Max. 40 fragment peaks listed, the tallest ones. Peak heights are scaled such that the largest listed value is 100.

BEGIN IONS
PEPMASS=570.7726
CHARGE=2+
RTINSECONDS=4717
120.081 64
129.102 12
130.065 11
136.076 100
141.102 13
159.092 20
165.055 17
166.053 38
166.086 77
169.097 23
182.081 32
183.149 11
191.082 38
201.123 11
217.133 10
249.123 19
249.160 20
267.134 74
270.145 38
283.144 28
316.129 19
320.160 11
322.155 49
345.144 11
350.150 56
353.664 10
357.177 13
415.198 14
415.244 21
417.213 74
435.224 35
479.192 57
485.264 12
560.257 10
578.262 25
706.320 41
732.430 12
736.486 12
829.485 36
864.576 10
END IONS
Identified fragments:
120.081 imm F
136.076 imm Y
141.102 internal PA-CO
159.092 imm W
166.086 y1+
169.097 internal PA
249.123 y2-H2O+
267.134 y2+
270.145 internal PAT
316.129 internal WE
320.160 y3-H2O+
322.155 a2+
350.150 b2+
357.177 internal EVQ
415.198 internal WEV
417.213 y4-H2O+
435.224 y4+
479.192 b3+
578.262 b4+
706.320 b5+
Call: YWEVQPATF
Assignment confidence: 0.99
Modifications: none
Elemental formula: C56H73N11O15
Mass error: +1.7 ppm
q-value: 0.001
From protein: Biglycan (BGN, P21810)
Organism: Homo sapiens

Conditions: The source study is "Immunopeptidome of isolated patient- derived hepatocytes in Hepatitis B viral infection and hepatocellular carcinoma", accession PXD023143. This one is from Homo sapiens. A protease was not used on the sample before the peptides were measured. These are HCD spectra acquired on Orbitrap Fusion Lumos.